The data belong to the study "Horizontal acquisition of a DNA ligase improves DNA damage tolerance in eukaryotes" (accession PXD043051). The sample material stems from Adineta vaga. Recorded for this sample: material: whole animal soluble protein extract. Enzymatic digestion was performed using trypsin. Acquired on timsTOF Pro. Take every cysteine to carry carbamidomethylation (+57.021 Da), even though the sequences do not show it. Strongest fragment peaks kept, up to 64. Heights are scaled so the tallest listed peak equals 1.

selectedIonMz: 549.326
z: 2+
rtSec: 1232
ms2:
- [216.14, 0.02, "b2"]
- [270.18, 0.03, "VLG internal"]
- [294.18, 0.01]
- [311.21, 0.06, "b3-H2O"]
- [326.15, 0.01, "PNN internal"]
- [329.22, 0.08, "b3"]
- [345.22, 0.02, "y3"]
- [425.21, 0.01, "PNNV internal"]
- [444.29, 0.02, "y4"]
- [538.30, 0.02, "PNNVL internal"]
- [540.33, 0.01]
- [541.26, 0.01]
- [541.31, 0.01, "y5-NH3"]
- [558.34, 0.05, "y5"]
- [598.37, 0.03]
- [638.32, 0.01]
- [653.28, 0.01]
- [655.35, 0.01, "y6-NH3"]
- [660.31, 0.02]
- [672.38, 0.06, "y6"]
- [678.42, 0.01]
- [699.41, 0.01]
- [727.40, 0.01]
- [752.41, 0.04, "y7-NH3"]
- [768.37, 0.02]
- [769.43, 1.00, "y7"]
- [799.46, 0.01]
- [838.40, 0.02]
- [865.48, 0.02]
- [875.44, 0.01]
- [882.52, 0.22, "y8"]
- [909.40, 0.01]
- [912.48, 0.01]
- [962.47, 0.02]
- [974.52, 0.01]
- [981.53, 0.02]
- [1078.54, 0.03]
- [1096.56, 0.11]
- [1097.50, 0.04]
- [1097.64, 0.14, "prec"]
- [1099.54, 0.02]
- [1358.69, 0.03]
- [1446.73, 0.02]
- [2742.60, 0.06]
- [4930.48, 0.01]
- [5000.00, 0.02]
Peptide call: SKLPNNVLGR (confidence 0.99)
Chemical formula: C47H84N16O14; Cleavages seen: 6 of 9; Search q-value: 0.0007; Observed mass: 1096.637 Da; Residues whose order the peaks leave open: S1-K2, L8-R10